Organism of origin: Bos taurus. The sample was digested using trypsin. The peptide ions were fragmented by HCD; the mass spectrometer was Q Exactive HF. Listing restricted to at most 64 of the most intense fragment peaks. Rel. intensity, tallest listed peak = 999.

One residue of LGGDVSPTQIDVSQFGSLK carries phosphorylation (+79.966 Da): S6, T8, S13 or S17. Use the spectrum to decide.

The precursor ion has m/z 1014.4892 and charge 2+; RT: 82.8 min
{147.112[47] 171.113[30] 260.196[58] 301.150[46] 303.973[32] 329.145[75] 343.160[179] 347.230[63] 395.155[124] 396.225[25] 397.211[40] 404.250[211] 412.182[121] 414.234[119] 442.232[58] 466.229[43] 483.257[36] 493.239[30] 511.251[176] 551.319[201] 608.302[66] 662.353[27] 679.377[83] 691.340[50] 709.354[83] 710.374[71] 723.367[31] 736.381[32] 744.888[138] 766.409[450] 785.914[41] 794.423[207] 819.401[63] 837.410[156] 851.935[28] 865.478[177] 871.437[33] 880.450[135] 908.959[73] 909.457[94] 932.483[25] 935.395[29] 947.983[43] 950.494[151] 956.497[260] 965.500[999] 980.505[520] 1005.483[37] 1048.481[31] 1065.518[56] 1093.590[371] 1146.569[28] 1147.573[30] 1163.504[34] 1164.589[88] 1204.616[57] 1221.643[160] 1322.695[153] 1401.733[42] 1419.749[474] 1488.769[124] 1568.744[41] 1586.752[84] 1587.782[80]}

When tested against y(13)++ at 710.374, y(12) at 1322.695 and y(13) at 1419.749, the placement at S6 holds and the placement at T8 does not. Evidence: y(7) at 766.409, y(9) at 980.505 and y(13) at 1419.749. Fits S6. Does not fit S13. y(7) at 766.409, y(9) at 980.505 and y(13) at 1419.749 will fit S6 but will not fit S17. The modification is located at S6, i.e. LGGDVS(+79.97)PTQIDVSQFGSLK.

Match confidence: almost certain
Peaks accounted for: 965.500 (precursor-H3PO4++) | 980.505 (y(9)) | 1419.749 (y(13)) | 766.409 (y(7)) | 1093.590 (y(10)) | 404.250 (y(4)) | 794.423 (y(15)-H3PO4++) | 551.319 (y(5)) | 343.160 (b(4)) | 865.478 (y(8)) | 511.251 (b(6)-H3PO4) | 1221.643 (y(11)) | 837.410 (b(9)-H3PO4) | 1322.695 (y(12)) | 950.494 (b(10)-H3PO4) | 744.888 (y(14)-H3PO4++) | 880.450 (y(17)-H3PO4++) | 1488.769 (y(14)-H3PO4) | 414.234 (a(5)) | 909.457 (y(18)-H3PO4++ M+1) | 1164.589 (b(12)-H3PO4) | 1586.752 (y(14)) | 679.377 (y(6)) | 709.354 (b(8)-H3PO4) | 329.145 (internal GGDV) | 908.959 (y(18)-H3PO4++) | 710.374 (y(13)++) | 608.302 (b(7)-H3PO4) | 347.230 (y(3)) | 442.232 (b(5)) | 260.196 (y(2)) | 1204.616 (y(11)-NH3) | 1065.518 (b(11)-H3PO4) | 147.112 (y(1)) | 1401.733 (y(13)-H2O) | 1568.744 (y(14)-H2O) | 1005.483 (precursor-H2O++) | 1163.504 (b(11)) | 1048.481 (b(10)) | 171.113 (b(2)) | 935.395 (b(9)) | 851.935 (y(16)-H3PO4++) | 662.353 (y(6)-NH3)